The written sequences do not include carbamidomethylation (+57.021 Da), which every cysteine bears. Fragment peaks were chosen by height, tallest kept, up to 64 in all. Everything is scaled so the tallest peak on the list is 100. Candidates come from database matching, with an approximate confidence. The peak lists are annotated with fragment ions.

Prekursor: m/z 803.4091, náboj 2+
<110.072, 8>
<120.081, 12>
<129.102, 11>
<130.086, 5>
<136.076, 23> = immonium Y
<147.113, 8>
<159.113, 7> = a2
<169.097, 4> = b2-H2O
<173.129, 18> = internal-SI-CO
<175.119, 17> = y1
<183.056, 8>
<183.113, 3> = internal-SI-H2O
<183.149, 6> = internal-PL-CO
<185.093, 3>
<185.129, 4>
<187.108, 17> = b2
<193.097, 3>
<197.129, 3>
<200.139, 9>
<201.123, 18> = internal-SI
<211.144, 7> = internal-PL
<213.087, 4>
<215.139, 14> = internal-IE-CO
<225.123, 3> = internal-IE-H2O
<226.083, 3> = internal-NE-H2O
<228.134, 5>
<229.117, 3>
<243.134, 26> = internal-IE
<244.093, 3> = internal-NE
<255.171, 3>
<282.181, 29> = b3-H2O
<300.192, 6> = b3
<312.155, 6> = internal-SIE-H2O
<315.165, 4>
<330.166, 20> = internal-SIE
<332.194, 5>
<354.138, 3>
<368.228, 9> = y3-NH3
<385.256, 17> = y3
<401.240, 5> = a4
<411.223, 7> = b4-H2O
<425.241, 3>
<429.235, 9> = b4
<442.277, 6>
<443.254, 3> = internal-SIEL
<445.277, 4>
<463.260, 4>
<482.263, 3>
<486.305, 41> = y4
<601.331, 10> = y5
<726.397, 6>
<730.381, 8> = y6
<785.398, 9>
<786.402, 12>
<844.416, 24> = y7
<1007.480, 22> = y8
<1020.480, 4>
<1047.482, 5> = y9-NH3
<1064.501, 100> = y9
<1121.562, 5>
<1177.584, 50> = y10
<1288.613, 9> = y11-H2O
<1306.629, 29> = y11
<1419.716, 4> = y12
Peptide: VSIELGYNEDTPLR
Estimated confidence: firm
PTMs: none
Error: -0.6 ppm
Intensity explained: 79%
Backbone bonds with an ion: 11 of 13
Order not shown by the fragments: V1-S2, P12-L13

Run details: Species in the dataset: Spodoptera frugiperda and Trichoplusia ni. Sample conditions: strain: Sf21; material: cells; extract: tryptic peptides, high pH reversed-phase prefractionated; method: MaxQuant Andromeda peak list, HCD FTMS. The digesting enzyme was trypsin. Note that fragments of known charge are reported as if singly charged.